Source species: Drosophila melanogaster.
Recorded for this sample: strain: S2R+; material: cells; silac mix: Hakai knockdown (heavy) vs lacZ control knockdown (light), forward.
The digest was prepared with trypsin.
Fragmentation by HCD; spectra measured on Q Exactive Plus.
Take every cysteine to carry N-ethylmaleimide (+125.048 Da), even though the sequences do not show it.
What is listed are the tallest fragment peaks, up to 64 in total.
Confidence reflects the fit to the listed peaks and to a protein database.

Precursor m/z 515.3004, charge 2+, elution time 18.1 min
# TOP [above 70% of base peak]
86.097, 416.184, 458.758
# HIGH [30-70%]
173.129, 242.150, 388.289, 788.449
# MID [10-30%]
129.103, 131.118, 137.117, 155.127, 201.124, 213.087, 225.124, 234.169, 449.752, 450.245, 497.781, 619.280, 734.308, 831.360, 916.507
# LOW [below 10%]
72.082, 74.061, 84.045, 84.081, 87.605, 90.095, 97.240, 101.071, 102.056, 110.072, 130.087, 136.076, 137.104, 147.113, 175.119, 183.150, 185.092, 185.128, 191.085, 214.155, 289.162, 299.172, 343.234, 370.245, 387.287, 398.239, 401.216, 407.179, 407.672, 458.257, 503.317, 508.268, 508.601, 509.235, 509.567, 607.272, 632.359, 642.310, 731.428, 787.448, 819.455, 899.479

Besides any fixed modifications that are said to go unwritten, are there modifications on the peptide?
Yes, it is modified: a heavy SILAC label on K8 and a heavy SILAC label on K9.

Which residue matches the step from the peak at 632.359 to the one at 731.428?
Observed difference: 99.069. Matching residue: valine (V). Residue mass: 99.068.

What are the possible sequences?
LQGVEDPK(+8)K(+8) (99%)

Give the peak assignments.
86.097 = immonium L/I, 458.758 = y(8)++, 788.449 = y(7), 242.150 = b(2), 388.289 = y(3), 137.117 = y(1)-H2O, 225.124 = b(2)-NH3, 450.245 = y(8)-NH3++, 155.127 = y(1), 234.169 = int PK(+8), 449.752 = y(8)-H2O++, 916.507 = y(8), 213.087 = int DP, 72.082 = immonium V, 102.056 = immonium E, 299.172 = b(3), 632.359 = y(5), 899.479 = y(8)-NH3, 84.045 = immonium E-H2O, 185.092 = int DP-CO, 503.317 = y(4), 214.155 = a(2), 101.071 = immonium Q, 370.245 = a(4), 642.310 = b(6), 731.428 = y(6), 398.239 = b(4)

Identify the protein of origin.
Dynein light intermediate chain (Dlic, Q9VZ20), residues 69 to 77.

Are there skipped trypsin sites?
It has none.